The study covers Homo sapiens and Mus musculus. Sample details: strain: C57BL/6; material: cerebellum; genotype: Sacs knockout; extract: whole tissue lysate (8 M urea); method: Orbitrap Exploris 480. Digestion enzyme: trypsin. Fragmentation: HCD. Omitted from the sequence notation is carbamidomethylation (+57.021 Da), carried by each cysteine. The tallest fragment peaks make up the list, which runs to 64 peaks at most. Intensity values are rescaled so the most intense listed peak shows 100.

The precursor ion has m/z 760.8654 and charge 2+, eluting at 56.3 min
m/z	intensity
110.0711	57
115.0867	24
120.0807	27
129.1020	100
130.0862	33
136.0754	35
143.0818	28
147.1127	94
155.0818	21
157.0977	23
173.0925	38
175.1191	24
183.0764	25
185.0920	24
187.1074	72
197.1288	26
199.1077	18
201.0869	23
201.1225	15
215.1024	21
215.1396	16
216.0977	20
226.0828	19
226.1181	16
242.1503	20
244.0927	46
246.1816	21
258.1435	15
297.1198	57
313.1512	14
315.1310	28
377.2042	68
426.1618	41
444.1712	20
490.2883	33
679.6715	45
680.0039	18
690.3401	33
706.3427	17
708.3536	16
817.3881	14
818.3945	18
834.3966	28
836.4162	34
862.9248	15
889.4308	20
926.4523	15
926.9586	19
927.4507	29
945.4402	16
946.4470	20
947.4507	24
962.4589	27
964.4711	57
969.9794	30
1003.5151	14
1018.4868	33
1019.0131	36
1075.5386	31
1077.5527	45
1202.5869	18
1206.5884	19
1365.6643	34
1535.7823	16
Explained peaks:
- y1 +K, 147.11
- y3 +TE, 377.20
- y4 +I, 490.29
- y5 +W[+31.9898], 708.35
- y6 +Q, 836.42
- y7 +Q, 964.47
- y8 +L, 1077.55
- y9 +E, 1206.59
- b2 +EA, 201.09
- b3 +N, 315.13
- b4 +E, 444.17
- y1-H2O, 129.10
- y1-NH3, 130.09
- y2-H2O, 258.14
- y5-H2O, 690.34
- y6-H2O, 818.39
- y7-H2O, 946.45
- y7-NH3, 947.45
- b2-H2O, 183.08
- b3-H2O, 297.12
- b4-H2O, 426.16
- a2, 173.09
Candidate: EANELQQW[+31.9898]ITEK [90%]
PTMs: dioxidation on W8; Theoretical neutral mass: 1519.7155 Da; Precursor mass error: +0.5 ppm; Matched intensity: 44%; Cleavages seen: 9 of 11; Protein match: Spectrin alpha chain, non-erythrocytic 1 (Sptan1, P16546); Location: 1099-1110; Precursor neutral mass: 1519.716 Da; Order not fixed by the main ion series: E1-A2, T10-E11